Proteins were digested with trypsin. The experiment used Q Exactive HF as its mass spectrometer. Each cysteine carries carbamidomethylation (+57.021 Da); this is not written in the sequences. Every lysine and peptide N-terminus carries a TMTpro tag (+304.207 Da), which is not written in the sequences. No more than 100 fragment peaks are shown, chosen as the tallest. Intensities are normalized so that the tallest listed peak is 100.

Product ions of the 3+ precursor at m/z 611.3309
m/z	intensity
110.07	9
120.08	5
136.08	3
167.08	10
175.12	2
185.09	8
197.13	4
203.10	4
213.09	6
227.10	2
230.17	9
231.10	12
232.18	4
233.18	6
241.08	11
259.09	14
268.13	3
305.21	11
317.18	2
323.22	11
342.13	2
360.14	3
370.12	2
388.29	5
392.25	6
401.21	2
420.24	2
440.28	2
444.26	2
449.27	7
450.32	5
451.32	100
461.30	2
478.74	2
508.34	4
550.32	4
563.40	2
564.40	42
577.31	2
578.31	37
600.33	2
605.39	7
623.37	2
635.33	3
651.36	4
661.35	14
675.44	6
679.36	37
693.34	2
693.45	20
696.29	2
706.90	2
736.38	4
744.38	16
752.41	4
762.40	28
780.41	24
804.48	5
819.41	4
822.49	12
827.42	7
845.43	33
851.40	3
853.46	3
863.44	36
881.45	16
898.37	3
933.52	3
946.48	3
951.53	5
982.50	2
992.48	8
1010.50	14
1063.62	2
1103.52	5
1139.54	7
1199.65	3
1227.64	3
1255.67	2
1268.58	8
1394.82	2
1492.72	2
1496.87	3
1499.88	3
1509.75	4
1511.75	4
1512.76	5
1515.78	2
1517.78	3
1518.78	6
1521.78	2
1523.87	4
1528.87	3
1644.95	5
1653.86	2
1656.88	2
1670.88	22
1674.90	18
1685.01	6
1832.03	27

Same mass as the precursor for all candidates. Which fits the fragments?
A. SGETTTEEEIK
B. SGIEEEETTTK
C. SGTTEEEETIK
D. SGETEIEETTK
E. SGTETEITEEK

A. Matched b and y ion counts: 14 for A, 3 for B, 8 for C, 6 for D and 7 for E.

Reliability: firm, 99%
Identified fragments: int TT-H2O (185.09), int TT (203.10), int ET-H2O (213.09), int ET (231.10), int EE-H2O (241.08), int EE (259.09), tag ion (305.21), int TEE-H2O (342.13), int TEE (360.14), b1 (392.25), b2 (449.27), y1 (451.32), a3 (550.32), y2 (564.40), b3 (578.31), a4 (651.36), b4-H2O (661.35), y3-H2O (675.44), b4 (679.36), y3 (693.45), a5 (752.41), b5-H2O (762.40), b5 (780.41), y4-H2O (804.48), y4 (822.49), a6 (853.46), b6-H2O (863.44), b6 (881.45), y5-H2O (933.52), y5 (951.53), a7 (982.50), b7-H2O (992.48), b7 (1010.50), b8 (1139.54), b9 (1268.58)